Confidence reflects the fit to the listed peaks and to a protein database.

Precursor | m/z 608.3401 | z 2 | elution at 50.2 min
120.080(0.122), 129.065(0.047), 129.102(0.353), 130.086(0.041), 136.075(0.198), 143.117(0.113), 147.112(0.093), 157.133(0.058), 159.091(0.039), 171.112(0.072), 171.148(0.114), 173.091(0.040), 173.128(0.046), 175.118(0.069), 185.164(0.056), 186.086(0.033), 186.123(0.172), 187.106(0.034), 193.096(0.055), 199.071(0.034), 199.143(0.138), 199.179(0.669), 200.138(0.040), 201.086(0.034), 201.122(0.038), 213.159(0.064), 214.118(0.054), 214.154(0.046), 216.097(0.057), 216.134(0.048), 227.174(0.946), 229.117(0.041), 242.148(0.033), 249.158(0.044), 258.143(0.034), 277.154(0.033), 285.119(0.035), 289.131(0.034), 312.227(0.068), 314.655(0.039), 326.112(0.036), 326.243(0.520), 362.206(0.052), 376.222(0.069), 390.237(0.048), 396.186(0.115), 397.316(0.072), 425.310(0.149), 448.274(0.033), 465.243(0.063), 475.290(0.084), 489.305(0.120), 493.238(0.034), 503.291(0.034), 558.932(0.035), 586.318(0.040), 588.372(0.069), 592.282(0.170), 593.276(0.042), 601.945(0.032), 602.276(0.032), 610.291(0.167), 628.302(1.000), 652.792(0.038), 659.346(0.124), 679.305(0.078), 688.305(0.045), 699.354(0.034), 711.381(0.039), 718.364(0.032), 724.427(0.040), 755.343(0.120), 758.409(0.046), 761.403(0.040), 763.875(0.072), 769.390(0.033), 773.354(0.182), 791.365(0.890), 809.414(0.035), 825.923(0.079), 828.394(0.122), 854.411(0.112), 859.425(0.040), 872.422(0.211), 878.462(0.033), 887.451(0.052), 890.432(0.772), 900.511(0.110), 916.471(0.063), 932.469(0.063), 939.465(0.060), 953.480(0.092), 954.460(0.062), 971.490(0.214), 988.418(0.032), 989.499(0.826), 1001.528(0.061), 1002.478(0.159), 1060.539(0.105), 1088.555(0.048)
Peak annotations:
| m/z | ion |
|---|---|
| 628.30 | b5+ |
| 129.10 | y1-H2O+ |
| 610.29 | b5-H2O+ |
| 147.11 | y1+ |
| 475.29 | y4+ |
| 588.37 | y5+ |
| 362.21 | y3+ |
| 129.07 | b1+ |
| 214.15 | a2+ |
| 130.09 | y1-NH3+ |
| 159.09 | immonium W |
| 242.15 | b2+ |
First choice: (+57.02)-ALWEALLNTK
Match probability: 40%
Alternative assignments: none of these [60%]

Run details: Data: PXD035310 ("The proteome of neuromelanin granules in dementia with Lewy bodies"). The sample was obtained from Homo sapiens. Peptides were generated by digestion with trypsin. Recorded with HCD fragmentation (instrument: Orbitrap Fusion Lumos).